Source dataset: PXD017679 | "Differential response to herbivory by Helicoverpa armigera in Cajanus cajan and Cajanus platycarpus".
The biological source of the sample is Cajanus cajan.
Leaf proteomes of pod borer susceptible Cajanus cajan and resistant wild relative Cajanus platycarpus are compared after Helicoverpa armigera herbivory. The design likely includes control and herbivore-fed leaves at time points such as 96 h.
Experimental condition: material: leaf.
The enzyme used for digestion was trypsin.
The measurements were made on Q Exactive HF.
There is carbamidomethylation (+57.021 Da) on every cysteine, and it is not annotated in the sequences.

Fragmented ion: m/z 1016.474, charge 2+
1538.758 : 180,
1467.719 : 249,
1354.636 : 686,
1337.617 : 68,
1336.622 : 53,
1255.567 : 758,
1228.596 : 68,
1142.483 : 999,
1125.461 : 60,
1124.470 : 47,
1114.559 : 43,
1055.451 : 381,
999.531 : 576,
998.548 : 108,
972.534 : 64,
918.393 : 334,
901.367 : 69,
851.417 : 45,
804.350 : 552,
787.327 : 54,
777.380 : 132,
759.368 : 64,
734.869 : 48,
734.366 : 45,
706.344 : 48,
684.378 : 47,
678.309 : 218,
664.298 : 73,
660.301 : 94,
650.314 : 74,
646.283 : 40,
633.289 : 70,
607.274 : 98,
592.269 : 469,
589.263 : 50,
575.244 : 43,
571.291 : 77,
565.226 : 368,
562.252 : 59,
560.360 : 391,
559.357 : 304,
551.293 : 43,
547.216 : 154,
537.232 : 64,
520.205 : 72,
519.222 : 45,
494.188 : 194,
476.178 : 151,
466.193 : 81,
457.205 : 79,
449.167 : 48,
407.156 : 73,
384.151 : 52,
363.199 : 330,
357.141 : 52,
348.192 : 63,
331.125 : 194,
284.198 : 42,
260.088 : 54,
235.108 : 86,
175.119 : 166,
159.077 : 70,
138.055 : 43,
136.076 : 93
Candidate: ASGDYAIVISHNPDNDTSR (99%)
Modifications: none
Chemical formula: C84H130N26O33
Theoretical neutral mass: 2030.9294 Da
Intensity explained: 77%
Order not fixed by the main ion series: A1-S2, G3-D4, P13-D14, N15-D16, T17-S18
Peak annotations: {"136.076": "imm(Y)", "159.077": "b2", "175.119": "y1", "235.108": "internal-YA", "260.088": "internal-SGD", "284.198": "internal-AIV", "331.125": "b4", "348.192": "internal-YAI", "363.199": "y3", "407.156": "internal-GDYA", "466.193": "a5", "476.178": "b5-H2O", "494.188": "b5", "519.222": "y9-H2O^2+", "537.232": "a6", "547.216": "b6-H2O", "565.226": "b6", "575.244": "y5-NH3", "592.269": "y5", "650.314": "a7", "660.301": "b7-H2O", "678.309": "b7", "734.366": "y13^2+", "734.869": "y13^2+ isotope", "759.368": "b8-H2O", "777.380": "b8", "787.327": "y7-NH3", "804.350": "y7", "851.417": "y15^2+", "901.367": "y8-NH3", "918.393": "y8", "1055.451": "y9", "1114.559": "b11", "1124.470": "y10-H2O", "1125.461": "y10-NH3", "1142.483": "y10", "1228.596": "b12", "1255.567": "y11", "1336.622": "y12-H2O", "1337.617": "y12-NH3", "1354.636": "y12", "1467.719": "y13", "1538.758": "y14"}